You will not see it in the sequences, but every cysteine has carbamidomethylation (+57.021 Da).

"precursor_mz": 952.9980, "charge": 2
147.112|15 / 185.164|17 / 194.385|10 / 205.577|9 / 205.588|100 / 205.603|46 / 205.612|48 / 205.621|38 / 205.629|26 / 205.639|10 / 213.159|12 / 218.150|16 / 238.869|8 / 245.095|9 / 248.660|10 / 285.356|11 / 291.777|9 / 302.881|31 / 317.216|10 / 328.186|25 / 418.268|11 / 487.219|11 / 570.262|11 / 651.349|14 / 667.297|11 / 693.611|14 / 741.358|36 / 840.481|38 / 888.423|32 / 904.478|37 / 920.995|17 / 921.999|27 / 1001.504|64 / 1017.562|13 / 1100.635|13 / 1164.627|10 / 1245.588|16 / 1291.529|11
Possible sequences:
1) VLDFEHFLPM(ox)LQ(deam)TVAK | 0.85
2) VLDFEHFLP(ox)MLQ(deam)TVAK | 0.10
The site of the modification is ambiguous.
PTMs: oxidation on M10 and deamidation on Q12
Elemental formula: C89H137N19O25S
Calculated monoisotopic mass: 1903.9754 Da
Precursor mass error: +3.2 ppm
Intensity explained: 48%
Neutral mass: 1903.981 Da
Peak labels, taking the likeliest candidate: y1 (147.112) | a2 (185.164) | b2 (213.159) | y2 (218.150) | y3 (317.216) | b3 (328.186) | y4 (418.268) | internal-PM(ox)LQ(deam) (487.219) | y11²⁺ (651.349) | b6 (741.358) | y8-CH4SO (840.481) | b7 (888.423) | y8 (904.478) | precursor-CH4SO²⁺ (920.995) | b8 (1001.504) | y9 (1017.562) | y10-CH4SO (1100.635) | y10 (1164.627) | b10 (1245.588)

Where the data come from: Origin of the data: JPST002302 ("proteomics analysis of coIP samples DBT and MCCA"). The sample material stems from Mus musculus. The sample: treatment: IgG control pull-down. Proteins were digested with trypsin. Run on Q Exactive, fragmented with HCD.